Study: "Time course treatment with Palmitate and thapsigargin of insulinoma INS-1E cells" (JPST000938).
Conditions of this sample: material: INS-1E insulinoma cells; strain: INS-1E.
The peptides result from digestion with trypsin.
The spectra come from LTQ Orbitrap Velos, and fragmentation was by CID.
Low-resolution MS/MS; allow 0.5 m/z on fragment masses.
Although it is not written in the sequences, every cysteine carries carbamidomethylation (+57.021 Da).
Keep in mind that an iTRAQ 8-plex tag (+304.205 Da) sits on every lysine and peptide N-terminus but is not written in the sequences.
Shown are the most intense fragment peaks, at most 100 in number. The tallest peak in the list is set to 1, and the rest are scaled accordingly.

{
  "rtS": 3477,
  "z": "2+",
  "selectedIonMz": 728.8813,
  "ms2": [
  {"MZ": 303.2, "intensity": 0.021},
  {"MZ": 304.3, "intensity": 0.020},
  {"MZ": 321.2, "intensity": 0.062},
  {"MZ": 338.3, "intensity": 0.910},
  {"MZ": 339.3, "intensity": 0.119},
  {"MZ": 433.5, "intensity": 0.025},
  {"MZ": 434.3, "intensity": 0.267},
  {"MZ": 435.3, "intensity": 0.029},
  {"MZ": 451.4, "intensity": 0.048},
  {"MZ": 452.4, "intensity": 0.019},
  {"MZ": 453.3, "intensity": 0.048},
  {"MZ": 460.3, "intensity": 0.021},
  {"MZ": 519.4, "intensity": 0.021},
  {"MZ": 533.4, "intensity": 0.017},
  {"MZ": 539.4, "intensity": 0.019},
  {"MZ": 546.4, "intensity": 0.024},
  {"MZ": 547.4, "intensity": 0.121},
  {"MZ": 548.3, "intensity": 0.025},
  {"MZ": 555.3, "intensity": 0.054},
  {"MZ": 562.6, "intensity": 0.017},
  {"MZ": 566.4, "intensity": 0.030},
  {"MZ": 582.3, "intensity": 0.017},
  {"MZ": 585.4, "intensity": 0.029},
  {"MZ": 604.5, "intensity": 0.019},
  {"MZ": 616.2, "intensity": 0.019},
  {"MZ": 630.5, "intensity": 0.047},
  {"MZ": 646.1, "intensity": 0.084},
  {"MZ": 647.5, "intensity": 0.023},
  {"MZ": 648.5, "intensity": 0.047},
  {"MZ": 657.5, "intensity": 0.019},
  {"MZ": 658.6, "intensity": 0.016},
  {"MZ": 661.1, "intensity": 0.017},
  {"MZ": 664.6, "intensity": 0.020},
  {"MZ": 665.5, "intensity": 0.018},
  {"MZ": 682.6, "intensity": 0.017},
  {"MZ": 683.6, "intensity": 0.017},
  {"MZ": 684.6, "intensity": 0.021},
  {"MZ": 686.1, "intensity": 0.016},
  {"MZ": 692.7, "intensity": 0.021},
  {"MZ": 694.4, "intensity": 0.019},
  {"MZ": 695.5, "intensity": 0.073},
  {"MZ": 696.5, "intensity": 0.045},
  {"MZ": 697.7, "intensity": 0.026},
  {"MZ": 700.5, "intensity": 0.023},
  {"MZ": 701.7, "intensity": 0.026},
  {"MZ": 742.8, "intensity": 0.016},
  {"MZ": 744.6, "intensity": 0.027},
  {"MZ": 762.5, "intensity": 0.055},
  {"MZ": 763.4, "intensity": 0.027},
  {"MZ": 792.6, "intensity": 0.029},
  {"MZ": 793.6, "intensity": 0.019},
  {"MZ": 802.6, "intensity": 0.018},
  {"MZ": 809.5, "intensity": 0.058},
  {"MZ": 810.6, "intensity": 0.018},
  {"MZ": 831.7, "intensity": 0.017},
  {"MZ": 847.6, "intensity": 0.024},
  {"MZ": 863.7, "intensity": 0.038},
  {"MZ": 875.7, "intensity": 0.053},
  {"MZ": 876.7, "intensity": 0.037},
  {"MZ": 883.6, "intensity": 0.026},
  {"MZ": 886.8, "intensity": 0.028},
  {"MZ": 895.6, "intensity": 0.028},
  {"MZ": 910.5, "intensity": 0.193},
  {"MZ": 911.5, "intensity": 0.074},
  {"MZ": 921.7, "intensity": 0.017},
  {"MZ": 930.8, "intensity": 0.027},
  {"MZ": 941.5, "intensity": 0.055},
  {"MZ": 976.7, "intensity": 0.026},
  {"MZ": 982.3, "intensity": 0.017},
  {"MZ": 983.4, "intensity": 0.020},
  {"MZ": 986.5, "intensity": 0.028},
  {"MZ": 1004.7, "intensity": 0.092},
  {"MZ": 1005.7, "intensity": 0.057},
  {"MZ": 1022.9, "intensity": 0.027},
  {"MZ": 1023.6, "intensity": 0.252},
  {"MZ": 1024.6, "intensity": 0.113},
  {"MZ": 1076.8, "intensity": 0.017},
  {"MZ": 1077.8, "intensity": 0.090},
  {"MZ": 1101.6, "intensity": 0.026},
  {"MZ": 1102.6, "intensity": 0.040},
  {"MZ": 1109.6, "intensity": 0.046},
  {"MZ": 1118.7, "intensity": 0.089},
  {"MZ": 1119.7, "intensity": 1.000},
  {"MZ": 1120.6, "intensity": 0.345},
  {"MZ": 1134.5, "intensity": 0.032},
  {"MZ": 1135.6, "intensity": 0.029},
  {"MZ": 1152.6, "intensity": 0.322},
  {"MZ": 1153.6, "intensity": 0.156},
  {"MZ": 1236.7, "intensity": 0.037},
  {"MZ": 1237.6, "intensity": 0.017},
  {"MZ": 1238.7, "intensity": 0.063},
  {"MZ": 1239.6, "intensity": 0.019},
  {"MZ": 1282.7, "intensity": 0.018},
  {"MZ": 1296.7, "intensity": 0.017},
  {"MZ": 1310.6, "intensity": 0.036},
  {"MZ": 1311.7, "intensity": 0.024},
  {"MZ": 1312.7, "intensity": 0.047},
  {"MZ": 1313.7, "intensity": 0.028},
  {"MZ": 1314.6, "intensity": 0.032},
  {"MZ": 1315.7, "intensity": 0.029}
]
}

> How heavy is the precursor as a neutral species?
The expression (m/z − 1.00728) × 2 evaluates to 1455.748 Da.

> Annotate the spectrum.
y2-NH3 (321.2), y2 (338.3), b1 (434.3), y3 (453.3), a2 (519.4), b2 (547.4), b2 iso1 (548.3), b3-H2O (630.5), b3 (648.5), y5 (695.5), b4-H2O (744.6), b4 (762.5), b4 iso1 (763.4), y6 (809.5), y6 iso1 (810.6), a5 (847.6), b5 (875.7), b5 iso1 (876.7), y7 (910.5), y7 iso1 (911.5), a6 (976.7), b6 (1004.7), y8 (1023.6), y8 iso1 (1024.6), b7-H2O (1101.6), b7-NH3 (1102.6), b7 (1119.7), b7 iso1 (1120.6), b8 (1282.7)

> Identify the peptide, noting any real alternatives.
EITNLEDYR (almost certain, 99%)

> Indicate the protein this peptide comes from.
Acidic leucine-rich nuclear phosphoprotein 32 family member E (Anp32e, Q5XIE0, Rattus norvegicus), residues 124 to 132.

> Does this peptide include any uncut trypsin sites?
No missed sites.

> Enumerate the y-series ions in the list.
y2, y3, y5, y6, y7 and y8.